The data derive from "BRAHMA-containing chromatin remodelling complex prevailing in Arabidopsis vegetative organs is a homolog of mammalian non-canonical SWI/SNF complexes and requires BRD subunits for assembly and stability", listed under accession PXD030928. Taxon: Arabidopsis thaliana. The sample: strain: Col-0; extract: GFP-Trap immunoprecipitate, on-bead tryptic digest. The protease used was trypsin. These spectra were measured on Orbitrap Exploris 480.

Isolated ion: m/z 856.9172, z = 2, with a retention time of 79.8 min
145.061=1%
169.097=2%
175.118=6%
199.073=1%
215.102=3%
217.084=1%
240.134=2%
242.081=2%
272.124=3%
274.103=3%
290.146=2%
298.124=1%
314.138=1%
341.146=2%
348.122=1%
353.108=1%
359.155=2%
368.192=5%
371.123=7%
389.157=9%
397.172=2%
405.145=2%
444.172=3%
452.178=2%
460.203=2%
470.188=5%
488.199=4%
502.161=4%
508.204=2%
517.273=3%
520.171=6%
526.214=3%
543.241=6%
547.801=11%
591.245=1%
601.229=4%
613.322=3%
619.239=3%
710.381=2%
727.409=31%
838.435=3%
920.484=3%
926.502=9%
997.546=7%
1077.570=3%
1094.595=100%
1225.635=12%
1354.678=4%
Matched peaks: 175.118: y1 +R | 290.146: y2 +D | 517.273: y4 +QV | 727.409: y6 +PL | 926.502: y8 +AQ | 997.546: y9 +A | 1094.595: y10 +P | 547.801: y10++ | 1225.635: y11 +M | 613.322: y11++ | 1354.678: y12 +E | 215.102: b2 +VD | 272.124: b3 +G | 359.155: b4 +S | 488.199: b5 +E | 619.239: b6 +M | 710.381: y6-NH3 | 838.435: y7-NH3 | 1077.570: y10-NH3 | 341.146: b4-H2O | 470.188: b5-H2O | 601.229: b6-H2O | 460.203: a5 | 591.245: a6 | 145.061: GS internal | 169.097: PA internal | 199.073: SE-H2O internal | 217.084: SE internal | 240.134: PAA internal | 274.103: GSE internal | 348.122: SEM internal | 368.192: PAAQ internal | 405.145: GSEM internal
Call: VDGSEMPAAQPLQVDR
Probability correct: 99%
Modifications: none
Precursor error: -0.1 ppm
Explained intensity: 83%
Bond coverage: 11 of 15
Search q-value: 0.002
Residues the ladder does not order: V1-D2, A9-Q10, P11-L12, Q13-V14